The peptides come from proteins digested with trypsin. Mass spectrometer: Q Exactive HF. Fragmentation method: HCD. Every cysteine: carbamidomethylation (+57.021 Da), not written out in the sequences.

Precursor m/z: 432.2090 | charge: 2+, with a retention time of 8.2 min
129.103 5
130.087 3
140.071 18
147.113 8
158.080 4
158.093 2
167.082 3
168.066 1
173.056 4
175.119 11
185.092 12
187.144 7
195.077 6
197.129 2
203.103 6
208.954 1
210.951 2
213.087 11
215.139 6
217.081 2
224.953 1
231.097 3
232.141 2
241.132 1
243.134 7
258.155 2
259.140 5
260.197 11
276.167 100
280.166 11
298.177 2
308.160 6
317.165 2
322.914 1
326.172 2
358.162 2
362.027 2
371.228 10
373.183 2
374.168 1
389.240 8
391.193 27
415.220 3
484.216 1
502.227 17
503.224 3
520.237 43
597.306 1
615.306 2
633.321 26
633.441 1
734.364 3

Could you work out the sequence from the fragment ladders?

A neutral mass of 862.403 Da follows from the precursor at m/z 432.2090 with charge 2+.

The y ladder begins at 19.018 (water plus a proton) and is read from the C-terminus:
y1 175.119: +156.101 = R
y2 276.167: +101.048 = T
y3 391.193: +115.026 = D
y4 520.237: +129.044 = E
y5 633.321: +113.084 = L/I
y6 734.364: +101.043 = T
From the final y ion to the full peptide (MH+): 129.05 = E

The matched peptide is ETLEDTR, calculated mass 862.403 Da. Telling L from I takes more than these masses.

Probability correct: 99%
Fragment assignments:
* 158.09 = y1-NH3
* 175.12 = y1
* 187.14 = int(TL-CO)
* 197.13 = int(TL-H2O)
* 203.10 = a2
* 213.09 = b2-H2O
* 215.14 = int(TL)
* 217.08 = int(DT)
* 231.10 = b2
* 243.13 = int(LE)
* 258.16 = y2-H2O
* 259.14 = y2-NH3
* 276.17 = y2
* 308.16 = y5-H2O(2+)
* 317.17 = y5(2+)
* 326.17 = b3-H2O
* 358.16 = int(LED)
* 373.18 = y3-H2O
* 374.17 = y3-NH3
* 391.19 = y3
* 502.23 = y4-H2O
* 520.24 = y4
* 615.31 = y5-H2O
* 633.32 = y5
* 734.36 = y6